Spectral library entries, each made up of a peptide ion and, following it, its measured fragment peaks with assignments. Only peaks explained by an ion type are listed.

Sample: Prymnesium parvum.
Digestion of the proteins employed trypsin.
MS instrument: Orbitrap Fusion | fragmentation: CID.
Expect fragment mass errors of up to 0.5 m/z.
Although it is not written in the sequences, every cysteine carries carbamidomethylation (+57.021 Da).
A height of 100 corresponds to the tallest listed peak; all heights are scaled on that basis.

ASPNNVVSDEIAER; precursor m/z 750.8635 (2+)
375.18;9 [y3],
467.17;5 [b5-NH3],
488.38;2 [y4],
565.21;6 [b6-H2O],
566.33;9 [b6-NH3 or y10 2+],
583.29;21 [b6],
617.25;4 [y5],
671.84;100 [y12 2+],
682.30;6 [b7],
732.32;17 [y6],
733.14;4 [y6 iso1],
741.81;43 [precursor-H2O 2+],
769.38;3 [b8],
819.38;30 [y7],
866.40;3 [b9-H2O],
900.49;3 [y8-H2O],
918.50;63 [y8],
996.42;4 [b10-NH3],
1017.62;8 [y9],
1109.48;3 [b11-NH3],
1126.61;5 [b11],
1245.73;2 [y11],
1326.58;5 [b13]
Estimated confidence: high, 99%

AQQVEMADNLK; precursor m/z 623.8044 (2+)
200.07;20 [b2],
300.18;29 [a3],
311.14;5 [b3-NH3],
328.20;36 [b3],
374.24;14 [y3],
399.27;35 [a4],
427.24;42 [b4],
460.31;5 [y8 2+],
472.17;5 [y4-NH3],
489.25;36 [y4],
515.40;13 [y9-H2O 2+],
524.25;35 [y9 2+],
538.26;17 [b5-H2O],
556.28;26 [b5],
560.30;33 [y5],
588.25;5 [y10 2+],
614.76;51 [precursor-H2O 2+],
669.25;5 [b6-H2O],
687.41;17 [b6],
691.34;35 [y6],
758.34;35 [b7],
759.24;6 [b7 iso1],
820.41;80 [y7],
821.31;9 [y7 iso1],
919.44;57 [y8],
1029.42;5 [y9-H2O],
1030.48;8 [y9-NH3],
1047.56;100 [y9],
1100.49;10 [b10]
Estimated confidence: high, 99%

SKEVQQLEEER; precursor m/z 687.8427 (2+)
216.11;25 [b2],
286.14;6 [y2-H2O],
304.19;42 [y2],
327.12;20 [b3-H2O],
345.24;32 [b3],
433.25;35 [y3],
444.30;37 [b4],
562.22;56 [y4],
563.18;7 [y4 iso1],
572.32;10 [b5],
658.32;7 [y5-NH3],
675.33;38 [y5],
678.69;19 [precursor-H2O 2+],
803.49;31 [y6],
804.41;9 [y6 iso1],
813.33;31 [b7],
914.49;16 [y7-NH3 or a8],
931.48;100 [y7],
932.39;28 [y7 iso1],
942.60;11 [b8],
1030.52;65 [y8],
1031.58;31 [y8 iso1],
1071.58;31 [b9],
1142.64;8 [y9-NH3],
1159.58;97 [y9],
1160.51;63 [y9 iso1],
1200.55;12 [b10],
1201.35;10 [b10 iso1]
Estimated confidence: high, 99%

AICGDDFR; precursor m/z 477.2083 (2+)
157.16;25 [a2 or y1-H2O],
175.12;5 [y1],
185.14;23 [b2],
317.06;9 [a3],
322.21;23 [y2],
345.20;34 [b3],
385.13;85 [y6 2+],
437.19;5 [y3],
468.25;13 [precursor-H2O 2+],
609.27;50 [y5],
632.31;40 [b6],
769.33;100 [y6]
Estimated confidence: high, 98%

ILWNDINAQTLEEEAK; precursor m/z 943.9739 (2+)
329.17;7 [y3-H2O],
413.21;8 [b3],
476.24;18 [y4],
605.33;40 [y5],
606.36;7 [y5 iso1],
624.24;6 [b5-H2O],
642.28;26 [b5],
643.30;10 [b5 iso1],
718.39;17 [y6],
727.35;8 [a6],
737.39;8 [b6-H2O],
738.38;13 [b6-NH3],
755.43;23 [b6],
756.40;10 [b6 iso1],
819.40;56 [y7],
820.45;7 [y7 iso1],
830.93;52 [y14 2+],
852.32;7 [b7-NH3],
930.44;32 [y8-NH3],
931.52;8 [y8-NH3 iso1],
935.46;30 [precursor-H2O 2+],
1018.51;49 [y9],
1019.56;14 [y9 iso1],
1068.61;6 [b9],
1132.54;100 [y10],
1133.54;41 [y10 iso1],
1245.64;35 [y11],
1246.66;14 [y11 iso1],
1264.67;6 [b11-H2O],
1282.60;11 [b11],
1360.71;19 [y12],
1361.65;10 [y12 iso1],
1394.72;6 [b12-NH3],
1411.73;12 [b12],
1412.62;7 [b12 iso1],
1474.61;32 [y13],
1475.76;14 [y13 iso1],
1669.73;7 [b14]
Estimated confidence: high, 99%